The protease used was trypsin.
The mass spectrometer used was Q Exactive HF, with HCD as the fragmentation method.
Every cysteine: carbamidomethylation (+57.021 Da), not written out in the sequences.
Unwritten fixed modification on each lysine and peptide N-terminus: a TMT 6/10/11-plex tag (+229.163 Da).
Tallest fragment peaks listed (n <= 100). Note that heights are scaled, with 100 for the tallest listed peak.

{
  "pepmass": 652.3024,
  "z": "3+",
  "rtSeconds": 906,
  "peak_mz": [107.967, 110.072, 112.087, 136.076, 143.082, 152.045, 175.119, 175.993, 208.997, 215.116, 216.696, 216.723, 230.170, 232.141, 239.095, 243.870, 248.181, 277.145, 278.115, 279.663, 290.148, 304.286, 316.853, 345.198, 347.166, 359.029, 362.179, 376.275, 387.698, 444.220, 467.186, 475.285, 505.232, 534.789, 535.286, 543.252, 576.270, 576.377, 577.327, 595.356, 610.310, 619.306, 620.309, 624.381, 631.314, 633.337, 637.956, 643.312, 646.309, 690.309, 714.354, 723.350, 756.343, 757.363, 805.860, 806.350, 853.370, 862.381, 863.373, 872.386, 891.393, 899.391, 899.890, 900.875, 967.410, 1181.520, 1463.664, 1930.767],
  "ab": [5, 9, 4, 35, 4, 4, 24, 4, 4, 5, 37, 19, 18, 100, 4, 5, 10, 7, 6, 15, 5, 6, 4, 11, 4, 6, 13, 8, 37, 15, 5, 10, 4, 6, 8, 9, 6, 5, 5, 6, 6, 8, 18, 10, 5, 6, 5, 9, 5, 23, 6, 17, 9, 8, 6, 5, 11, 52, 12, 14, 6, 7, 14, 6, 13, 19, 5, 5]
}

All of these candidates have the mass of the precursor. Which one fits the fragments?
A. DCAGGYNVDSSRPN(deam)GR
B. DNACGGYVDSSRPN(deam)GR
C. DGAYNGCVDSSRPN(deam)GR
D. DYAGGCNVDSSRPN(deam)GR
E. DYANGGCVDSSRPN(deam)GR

Selected: A, DCAGGYNVDSSRPN(deam)GR.

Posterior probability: 99%
Ions assigned:
112.09 → imm. R-NH3
136.08 → imm. Y
175.12 → y1
215.12 → y2-NH3
230.17 → cleaved tag
232.14 → y2
278.12 → internal YN
345.20 → b1
347.17 → y3
387.70 → y7^2
444.22 → y4
505.23 → b2
543.25 → y10-NH3^2
576.27 → b3
690.31 → b5
756.34 → b12^2
757.36 → y7-NH3
805.86 → y15^2
853.37 → b6
862.38 → b14^2
872.39 → y8-NH3
967.41 → b7
1181.52 → b9